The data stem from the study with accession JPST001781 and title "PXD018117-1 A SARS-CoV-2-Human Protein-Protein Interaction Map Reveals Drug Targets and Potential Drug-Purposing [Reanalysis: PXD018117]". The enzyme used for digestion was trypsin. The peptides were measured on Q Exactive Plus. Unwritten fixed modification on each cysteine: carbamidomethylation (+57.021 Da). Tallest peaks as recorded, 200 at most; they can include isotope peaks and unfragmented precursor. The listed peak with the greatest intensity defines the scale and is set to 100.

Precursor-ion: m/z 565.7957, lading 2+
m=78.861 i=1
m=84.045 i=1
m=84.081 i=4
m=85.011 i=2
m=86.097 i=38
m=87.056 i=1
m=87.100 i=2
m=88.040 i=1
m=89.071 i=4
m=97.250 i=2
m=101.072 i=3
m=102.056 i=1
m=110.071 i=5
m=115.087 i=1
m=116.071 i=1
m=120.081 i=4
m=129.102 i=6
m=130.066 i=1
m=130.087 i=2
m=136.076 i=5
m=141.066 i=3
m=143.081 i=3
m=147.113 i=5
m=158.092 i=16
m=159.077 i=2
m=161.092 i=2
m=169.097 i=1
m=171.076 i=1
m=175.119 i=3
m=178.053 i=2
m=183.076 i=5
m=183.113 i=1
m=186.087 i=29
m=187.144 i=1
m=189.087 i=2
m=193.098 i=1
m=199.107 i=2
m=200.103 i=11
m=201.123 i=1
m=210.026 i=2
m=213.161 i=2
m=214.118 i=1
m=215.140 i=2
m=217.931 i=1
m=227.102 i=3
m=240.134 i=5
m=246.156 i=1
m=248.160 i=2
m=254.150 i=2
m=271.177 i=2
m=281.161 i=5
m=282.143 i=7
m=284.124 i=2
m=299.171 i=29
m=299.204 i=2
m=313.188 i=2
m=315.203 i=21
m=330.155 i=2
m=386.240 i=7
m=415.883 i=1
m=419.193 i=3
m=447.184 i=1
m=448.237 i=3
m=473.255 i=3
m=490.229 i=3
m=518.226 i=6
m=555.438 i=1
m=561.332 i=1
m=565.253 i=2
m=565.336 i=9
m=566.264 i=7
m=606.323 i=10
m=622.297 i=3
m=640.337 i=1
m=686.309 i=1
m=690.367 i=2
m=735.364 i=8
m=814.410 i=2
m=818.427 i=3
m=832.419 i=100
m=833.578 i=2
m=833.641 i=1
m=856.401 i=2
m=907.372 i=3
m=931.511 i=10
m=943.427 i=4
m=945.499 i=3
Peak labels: y_1 +K at 147.11, y_3 +PA at 315.20, y_4 +A at 386.24, y_6 +GY at 606.32, y_7 +E at 735.36, y_8 +P at 832.42, y_9 +L at 945.50, y_9²⁺ at 473.26, b_2 +NA at 186.09, b_3 +L at 299.17, y_1-H2O at 129.10, y_1-NH3 at 130.09, y_2-NH3 at 201.12, y_8-H2O at 814.41, b_3-H2O at 281.16, b_3-NH3 at 282.14, a_1 at 87.06, a_2 at 158.09, a_3 at 271.18, int. AP at 169.10, int. PE-CO at 199.11, int. PE at 227.10, int. APA at 240.13, int. PEG at 284.12, int. PEGY at 447.18, int. PEGYA at 518.23, immonium E-H2O at 84.05, immonium K-NH3 at 84.08, immonium L/I at 86.10, immonium E at 102.06, immonium Y at 136.08, immonium L/I isotope at 87.10
Shortlist:
  NALPEGYAPAK 0.99
Precursor mass error: +0.1 ppm
Bond coverage: 7 of 10
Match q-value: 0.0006
Precursor neutral mass: 1129.577 Da
Order taken from the database: N1-A2, G6-Y7, P9-A10